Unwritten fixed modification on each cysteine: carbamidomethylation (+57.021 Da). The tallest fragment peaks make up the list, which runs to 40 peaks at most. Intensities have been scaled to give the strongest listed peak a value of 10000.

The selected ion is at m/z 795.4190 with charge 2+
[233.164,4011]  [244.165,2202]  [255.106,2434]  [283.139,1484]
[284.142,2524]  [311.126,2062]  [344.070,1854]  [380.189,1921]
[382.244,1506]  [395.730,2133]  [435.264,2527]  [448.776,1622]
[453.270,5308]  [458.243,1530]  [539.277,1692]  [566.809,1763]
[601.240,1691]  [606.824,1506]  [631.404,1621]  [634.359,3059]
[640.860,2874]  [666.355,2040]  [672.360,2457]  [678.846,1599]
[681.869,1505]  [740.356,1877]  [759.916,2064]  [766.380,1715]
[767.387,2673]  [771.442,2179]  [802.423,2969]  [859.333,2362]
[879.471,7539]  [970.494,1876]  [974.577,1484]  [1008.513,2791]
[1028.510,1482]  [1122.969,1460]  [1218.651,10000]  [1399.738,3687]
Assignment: ATQAPLELMAEFLR
Assignment confidence: 90%
Modifications: none | Calculated mass: 1588.8283 Da | Precursor error: -3.1 ppm | Explained intensity: 37% | Organism: Mus musculus | Residues the ladder does not order: T2-A4, P5-L6, M9-E11, F12-R14
Ion assignments:
y3: 435.26
y6: 766.38
y7: 879.47
y8: 1008.51
y10: 1218.65
y13(2+): 759.92
y12-18: 1399.74
b3-18: 283.14
PLEL internal: 453.27

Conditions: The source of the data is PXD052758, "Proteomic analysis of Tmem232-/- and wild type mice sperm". The sample was taken from Mus musculus. Experimental condition: material: sperm from caudal epididymis; time: 8 weeks old; multiplexed genotypes: Tmem232 knockout and wild type. The proteins had been digested by trypsin. Instrument | timsTOF Pro. These are deconvoluted peaks, so an ion of higher charge, the precursor included, can appear at its 1+ m/z.